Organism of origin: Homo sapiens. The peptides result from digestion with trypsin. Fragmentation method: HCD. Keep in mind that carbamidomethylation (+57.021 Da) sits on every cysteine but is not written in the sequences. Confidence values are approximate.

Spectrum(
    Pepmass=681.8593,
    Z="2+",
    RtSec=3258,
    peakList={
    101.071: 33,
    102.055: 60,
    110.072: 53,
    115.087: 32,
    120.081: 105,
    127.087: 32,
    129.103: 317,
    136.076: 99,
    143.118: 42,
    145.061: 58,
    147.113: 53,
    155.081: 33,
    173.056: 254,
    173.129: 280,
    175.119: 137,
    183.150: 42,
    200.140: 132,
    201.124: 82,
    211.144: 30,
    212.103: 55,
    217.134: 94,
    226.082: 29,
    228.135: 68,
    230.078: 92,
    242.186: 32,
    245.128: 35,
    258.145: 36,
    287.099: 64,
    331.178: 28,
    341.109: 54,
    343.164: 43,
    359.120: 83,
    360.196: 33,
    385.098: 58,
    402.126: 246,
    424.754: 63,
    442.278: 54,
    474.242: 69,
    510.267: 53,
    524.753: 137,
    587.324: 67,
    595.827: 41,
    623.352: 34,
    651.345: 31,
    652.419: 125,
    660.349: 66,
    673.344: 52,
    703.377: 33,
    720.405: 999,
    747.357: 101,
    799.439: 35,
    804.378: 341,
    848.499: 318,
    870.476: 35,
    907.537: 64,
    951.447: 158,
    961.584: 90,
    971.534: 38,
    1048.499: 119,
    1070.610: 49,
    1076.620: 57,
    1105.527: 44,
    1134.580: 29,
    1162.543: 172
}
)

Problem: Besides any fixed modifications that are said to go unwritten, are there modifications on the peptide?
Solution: Modified: yes (carbamylation on the N-terminus).

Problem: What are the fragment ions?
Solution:
175.119 → y1
510.267 → y4
623.352 → y5
720.405 → y6
848.499 → y7
424.754 → y7^2+
961.584 → y8
1076.620 → y9
595.827 → y10^2+
173.056 → b1
287.099 → b2
402.126 → b3
703.377 → y6-NH3
385.098 → b3-NH3
145.061 → a1
673.344 → parent-NH3^2+
183.150 → internal PL-CO
211.144 → internal PL
230.078 → internal ND
242.186 → internal IK
343.164 → internal NDI
102.055 → immonium E
120.081 → immonium F

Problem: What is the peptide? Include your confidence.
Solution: [+43.0058]-ENDIKPLTSFR (confidence 90%)
Likely also present: SLGGPFGCLNNAR (2+), giving b2 201.124, b3 258.145, y3 360.196, y4 474.242, y5 587.324, y6 747.357, y7 804.378, y8 951.447, y9 1048.499, y10 1105.527, y11 1162.543